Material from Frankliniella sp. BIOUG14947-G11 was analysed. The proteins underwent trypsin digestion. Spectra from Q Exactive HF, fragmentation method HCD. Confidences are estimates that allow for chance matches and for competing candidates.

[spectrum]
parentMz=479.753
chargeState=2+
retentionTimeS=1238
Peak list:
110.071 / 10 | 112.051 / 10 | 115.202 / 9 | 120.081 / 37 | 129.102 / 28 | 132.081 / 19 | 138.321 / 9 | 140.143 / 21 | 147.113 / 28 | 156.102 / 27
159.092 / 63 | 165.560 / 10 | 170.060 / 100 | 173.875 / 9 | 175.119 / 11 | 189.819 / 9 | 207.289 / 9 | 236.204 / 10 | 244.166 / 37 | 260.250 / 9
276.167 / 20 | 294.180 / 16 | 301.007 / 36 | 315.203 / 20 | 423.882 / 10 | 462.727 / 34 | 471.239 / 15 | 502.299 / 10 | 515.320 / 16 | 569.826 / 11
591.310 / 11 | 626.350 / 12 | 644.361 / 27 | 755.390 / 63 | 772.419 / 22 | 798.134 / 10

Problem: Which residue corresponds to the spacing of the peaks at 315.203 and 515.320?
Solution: The residue matching the gap of 200.117 is lysine (K) with lactylation, residue mass 200.116.

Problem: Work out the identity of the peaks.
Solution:
147.113,y1 +K
244.166,y2 +P
315.203,y3 +A
515.320,y4 +K(lac)
644.361,y5 +E
772.419,y6 +Q
129.102,y1-H2O
626.350,y5-H2O
755.390,y6-NH3
471.239,parent-NH3 2+
159.092,imm W

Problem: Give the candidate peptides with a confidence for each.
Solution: WQEK(lac)APK
Certainty: 90%

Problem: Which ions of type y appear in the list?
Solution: y1, y2, y3, y4, y5 and y6.

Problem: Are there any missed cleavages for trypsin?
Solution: No.

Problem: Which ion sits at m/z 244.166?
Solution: It is y2 at m/z 244.166: the last 2 residues (PK), charge 1+.

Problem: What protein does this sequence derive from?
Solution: Uncharacterized protein LOC113217880 (LOC113217880, A0A6J1TSW1, Frankliniella occidentalis), residues 102 to 108.